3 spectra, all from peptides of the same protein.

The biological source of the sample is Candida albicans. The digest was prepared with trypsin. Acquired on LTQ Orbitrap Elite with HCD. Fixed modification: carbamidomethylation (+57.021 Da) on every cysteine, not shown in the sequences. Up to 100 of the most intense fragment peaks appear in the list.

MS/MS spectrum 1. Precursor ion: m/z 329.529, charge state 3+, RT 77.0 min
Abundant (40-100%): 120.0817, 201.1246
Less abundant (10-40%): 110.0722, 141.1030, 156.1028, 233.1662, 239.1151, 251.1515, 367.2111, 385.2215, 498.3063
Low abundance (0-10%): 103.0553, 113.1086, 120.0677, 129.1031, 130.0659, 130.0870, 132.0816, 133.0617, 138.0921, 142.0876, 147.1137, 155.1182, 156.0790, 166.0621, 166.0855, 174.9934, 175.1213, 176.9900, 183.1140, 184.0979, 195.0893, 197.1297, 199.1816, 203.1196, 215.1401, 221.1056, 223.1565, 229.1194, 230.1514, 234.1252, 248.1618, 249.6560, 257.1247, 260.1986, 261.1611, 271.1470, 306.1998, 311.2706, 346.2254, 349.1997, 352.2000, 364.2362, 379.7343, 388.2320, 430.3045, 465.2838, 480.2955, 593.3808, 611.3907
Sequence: DIFLIHTK
Confidence in the match: 0.99
Annotated peaks:
147.1137 → y_1+
248.1618 → y_2+
385.2215 → y_3+
498.3063 → y_4+
249.6560 → y_4++
611.3907 → y_5+
306.1998 → y_5++
379.7343 → y_6++
229.1194 → b_2+
129.1031 → y_1-H2O+
130.0870 → y_1-NH3+
230.1514 → y_2-H2O+
367.2111 → y_3-H2O+
480.2955 → y_4-H2O+
593.3808 → y_5-H2O+
201.1246 → a_2+
221.1056 → internal HT-H2O
223.1565 → internal IH-CO
233.1662 → internal IF-CO
239.1151 → internal HT
251.1515 → internal IH
261.1611 → internal IF
352.2000 → internal IHT
364.2362 → internal LIH
465.2838 → internal LIHT
110.0722 → imm. H
120.0817 → imm. F

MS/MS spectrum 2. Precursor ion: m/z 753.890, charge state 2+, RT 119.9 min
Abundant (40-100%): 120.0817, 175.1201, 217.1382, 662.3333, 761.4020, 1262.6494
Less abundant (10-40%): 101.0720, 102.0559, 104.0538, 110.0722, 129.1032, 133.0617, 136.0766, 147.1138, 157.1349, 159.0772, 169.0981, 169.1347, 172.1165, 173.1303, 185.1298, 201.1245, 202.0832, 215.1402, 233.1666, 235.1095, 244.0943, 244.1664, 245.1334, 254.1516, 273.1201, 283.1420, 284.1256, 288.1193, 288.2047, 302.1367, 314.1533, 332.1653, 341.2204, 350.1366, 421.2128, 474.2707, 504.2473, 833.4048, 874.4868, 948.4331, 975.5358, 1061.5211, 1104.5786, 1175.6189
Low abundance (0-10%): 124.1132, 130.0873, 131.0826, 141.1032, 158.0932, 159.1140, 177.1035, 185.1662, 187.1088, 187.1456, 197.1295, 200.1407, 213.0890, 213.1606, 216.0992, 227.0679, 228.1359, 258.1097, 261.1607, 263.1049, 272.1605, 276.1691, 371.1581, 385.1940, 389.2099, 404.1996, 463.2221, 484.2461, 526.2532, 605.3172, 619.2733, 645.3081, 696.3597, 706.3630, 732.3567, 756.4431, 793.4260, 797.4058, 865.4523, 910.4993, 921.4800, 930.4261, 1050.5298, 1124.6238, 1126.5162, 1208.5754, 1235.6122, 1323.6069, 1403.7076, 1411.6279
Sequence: MLSAETLVGMGELR
Confidence in the match: 0.99
Annotated peaks:
175.1201 → y_1+
288.2047 → y_2+
474.2707 → y_4+
605.3172 → y_5+
662.3333 → y_6+
761.4020 → y_7+
874.4868 → y_8+
975.5358 → y_9+
1104.5786 → y_10+
1175.6189 → y_11+
1262.6494 → y_12+
245.1334 → b_2+
332.1653 → b_3+
158.0932 → y_1-NH3+
645.3081 → y_6-NH3+
314.1533 → b_3-H2O+
385.1940 → b_4-H2O+
217.1382 → a_2+
254.1516 → internal LSA-H2O
272.1605 → internal LSA
284.1256 → internal AET-H2O
288.1193 → internal SAE
302.1367 → internal AET
102.0559 → imm. E
104.0538 → imm. M

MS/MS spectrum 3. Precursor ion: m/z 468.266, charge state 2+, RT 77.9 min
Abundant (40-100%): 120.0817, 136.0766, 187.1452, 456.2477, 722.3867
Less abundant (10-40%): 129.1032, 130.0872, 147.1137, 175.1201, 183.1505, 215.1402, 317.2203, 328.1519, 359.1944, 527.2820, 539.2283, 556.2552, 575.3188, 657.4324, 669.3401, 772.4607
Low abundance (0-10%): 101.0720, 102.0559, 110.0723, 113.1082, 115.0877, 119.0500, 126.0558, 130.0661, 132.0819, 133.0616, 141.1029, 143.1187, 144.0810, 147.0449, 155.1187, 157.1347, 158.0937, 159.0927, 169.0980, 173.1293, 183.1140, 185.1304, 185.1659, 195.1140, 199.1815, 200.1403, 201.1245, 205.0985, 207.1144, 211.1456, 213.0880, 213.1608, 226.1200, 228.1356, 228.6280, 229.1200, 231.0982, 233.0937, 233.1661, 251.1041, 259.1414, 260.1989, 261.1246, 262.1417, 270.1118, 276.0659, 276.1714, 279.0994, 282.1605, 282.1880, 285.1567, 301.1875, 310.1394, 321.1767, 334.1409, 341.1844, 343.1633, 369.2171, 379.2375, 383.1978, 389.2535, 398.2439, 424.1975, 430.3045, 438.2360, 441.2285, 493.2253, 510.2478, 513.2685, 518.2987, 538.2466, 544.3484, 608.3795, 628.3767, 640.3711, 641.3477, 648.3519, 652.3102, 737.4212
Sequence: YDINIGIK
Confidence in the match: 0.99
Annotated peaks:
147.1137 → y_1+
260.1989 → y_2+
317.2203 → y_3+
430.3045 → y_4+
544.3484 → y_5+
657.4324 → y_6+
772.4607 → y_7+
279.0994 → b_2+
129.1032 → y_1-H2O+
130.0872 → y_1-NH3+
251.1041 → a_2+
285.1567 → internal NIG
343.1633 → internal DIN
398.2439 → internal INIG
456.2477 → internal DINI
136.0766 → imm. Y
Likely interfering peptide: TLFGEITR, charge 2, m/z 468.76; its peaks: y_1+ 175.1201, b_2+ 215.1402, y_3+ 389.2535, y_4+ 518.2987, y_5+ 575.3188, y_6+ 722.3867

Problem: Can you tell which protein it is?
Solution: Vesicular-fusion protein SEC18 (SEC18, P34732).

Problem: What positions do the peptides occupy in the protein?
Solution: DIFLIHTK (463-470), MLSAETLVGMGELR (624-637), YDINIGIK (758-765).

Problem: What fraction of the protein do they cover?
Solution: 4%, that is 30 of 794 residues.